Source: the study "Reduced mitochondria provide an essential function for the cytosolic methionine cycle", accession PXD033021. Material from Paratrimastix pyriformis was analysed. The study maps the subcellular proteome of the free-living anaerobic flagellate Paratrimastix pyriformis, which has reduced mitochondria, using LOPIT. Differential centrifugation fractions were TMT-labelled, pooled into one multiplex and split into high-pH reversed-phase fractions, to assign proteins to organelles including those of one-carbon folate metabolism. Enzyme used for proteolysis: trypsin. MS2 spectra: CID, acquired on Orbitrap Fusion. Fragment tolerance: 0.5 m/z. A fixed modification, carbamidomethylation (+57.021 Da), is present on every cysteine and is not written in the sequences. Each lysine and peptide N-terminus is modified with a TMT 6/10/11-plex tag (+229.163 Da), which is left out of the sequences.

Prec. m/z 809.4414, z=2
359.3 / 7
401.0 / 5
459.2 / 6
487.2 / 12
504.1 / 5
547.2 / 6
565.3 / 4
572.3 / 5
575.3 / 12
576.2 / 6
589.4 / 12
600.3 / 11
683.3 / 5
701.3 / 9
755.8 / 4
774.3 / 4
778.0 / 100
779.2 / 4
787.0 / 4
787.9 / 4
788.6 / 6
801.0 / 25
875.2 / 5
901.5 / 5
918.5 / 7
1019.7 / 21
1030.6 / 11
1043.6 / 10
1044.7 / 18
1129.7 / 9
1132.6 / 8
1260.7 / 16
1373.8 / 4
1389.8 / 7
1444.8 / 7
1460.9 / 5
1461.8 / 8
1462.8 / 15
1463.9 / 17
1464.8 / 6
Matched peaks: 487.2 is b3-NH3, 575.3 is b4, 1043.6 is y11, 547.2 is a4, 576.2 is b4 isotope, 504.1 is b3
Assignment: GCGAPAGAALGAIFR - low, 60%
Precursor neutral mass: 1616.868 Da